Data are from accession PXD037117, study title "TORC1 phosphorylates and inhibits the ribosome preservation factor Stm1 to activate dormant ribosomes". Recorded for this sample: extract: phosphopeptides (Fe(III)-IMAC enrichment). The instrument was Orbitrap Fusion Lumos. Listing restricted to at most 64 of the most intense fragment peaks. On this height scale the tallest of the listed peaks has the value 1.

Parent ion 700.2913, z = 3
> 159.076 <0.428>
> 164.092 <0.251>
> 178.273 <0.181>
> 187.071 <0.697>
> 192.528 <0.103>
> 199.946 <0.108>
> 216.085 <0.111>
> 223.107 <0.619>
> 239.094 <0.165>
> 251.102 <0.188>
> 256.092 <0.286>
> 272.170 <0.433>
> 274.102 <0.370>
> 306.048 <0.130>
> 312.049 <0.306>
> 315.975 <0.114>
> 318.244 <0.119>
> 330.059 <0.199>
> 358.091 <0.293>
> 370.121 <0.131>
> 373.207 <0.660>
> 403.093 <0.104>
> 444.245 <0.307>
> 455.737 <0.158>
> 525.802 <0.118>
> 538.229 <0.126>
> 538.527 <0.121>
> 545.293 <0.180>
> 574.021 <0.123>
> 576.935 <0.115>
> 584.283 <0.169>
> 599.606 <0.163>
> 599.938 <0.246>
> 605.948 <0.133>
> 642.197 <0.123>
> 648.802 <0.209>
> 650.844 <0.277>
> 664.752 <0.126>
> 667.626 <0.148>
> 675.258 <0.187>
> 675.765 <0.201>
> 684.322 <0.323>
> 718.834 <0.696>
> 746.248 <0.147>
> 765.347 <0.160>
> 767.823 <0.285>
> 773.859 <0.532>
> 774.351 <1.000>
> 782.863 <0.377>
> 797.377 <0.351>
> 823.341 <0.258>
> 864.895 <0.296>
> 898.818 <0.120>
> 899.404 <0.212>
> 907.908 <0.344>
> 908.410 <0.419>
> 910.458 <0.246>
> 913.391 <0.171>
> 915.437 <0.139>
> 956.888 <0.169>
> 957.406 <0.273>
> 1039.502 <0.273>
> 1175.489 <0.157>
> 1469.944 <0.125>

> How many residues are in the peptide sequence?
The peptide has 18 residues.

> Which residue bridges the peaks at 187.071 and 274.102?
The residue matching the gap of 87.031 is serine (S), residue mass 87.032.

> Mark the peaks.
373.207: y3, 444.245: y4, 545.293: y5, 797.377: y7, 910.458: y8, 455.737: y8^2+, 1039.502: y9, 584.283: y10^2+, 648.802: y11^2+, 684.322: y12^2+, 767.823: y13^2+, 913.391: y15^2+, 956.888: y16^2+, 187.071: b2, 274.102: b3, 718.834: y13-98^2+, 782.863: y14-98^2+, 823.341: y14-17^2+, 907.908: y16-98^2+, 256.092: b3-18, 159.076: a2, 667.626: parent-98^3+, 223.107: int(SY-28), 251.102: int(SY), 908.410: y16-98^2+ 13C

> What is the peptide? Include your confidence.
GESYQS(ph)AEQEIDHTAPEK (prob. 99%)